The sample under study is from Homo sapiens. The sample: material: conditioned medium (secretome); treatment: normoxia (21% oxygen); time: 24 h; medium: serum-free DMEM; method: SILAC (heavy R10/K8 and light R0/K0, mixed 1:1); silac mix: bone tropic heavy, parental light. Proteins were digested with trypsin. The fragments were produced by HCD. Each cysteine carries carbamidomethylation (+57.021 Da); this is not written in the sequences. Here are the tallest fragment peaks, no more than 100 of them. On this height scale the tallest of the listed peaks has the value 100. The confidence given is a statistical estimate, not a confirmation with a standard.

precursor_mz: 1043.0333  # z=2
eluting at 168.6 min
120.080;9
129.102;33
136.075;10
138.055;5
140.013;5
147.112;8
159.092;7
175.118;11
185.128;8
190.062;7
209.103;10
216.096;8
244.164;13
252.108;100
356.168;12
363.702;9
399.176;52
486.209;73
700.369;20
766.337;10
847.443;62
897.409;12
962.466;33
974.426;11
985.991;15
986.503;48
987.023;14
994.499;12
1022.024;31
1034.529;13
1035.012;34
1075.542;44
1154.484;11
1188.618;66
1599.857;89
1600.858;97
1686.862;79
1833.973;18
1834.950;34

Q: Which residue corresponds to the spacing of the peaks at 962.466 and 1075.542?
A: The residue matching the gap of 113.076 is leucine or isoleucine (L/I), residue mass 113.084.

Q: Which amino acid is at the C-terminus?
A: Arginine (R)

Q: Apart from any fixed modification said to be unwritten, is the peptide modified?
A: Yes, the peptide is modified: carbamylation on the N-terminus.

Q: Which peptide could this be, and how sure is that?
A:
- (+43.01)-AHFSPSNIILDFPAAGSAAR, 90%

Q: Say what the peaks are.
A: 120.080 [F immonium], 175.118 [y1], 216.096 [int(AGS)], 252.108 [b2], 399.176 [b3], 486.209 [b4], 700.369 [y8], 766.337 [b7-H2O], 847.443 [y9], 897.409 [b8], 962.466 [y10], 985.991 [y19++], 1034.529 [precursor-NH3++], 1075.542 [y11], 1188.618 [y12], 1599.857 [y16], 1600.858 [y16 iso1], 1686.862 [y17], 1833.973 [y18]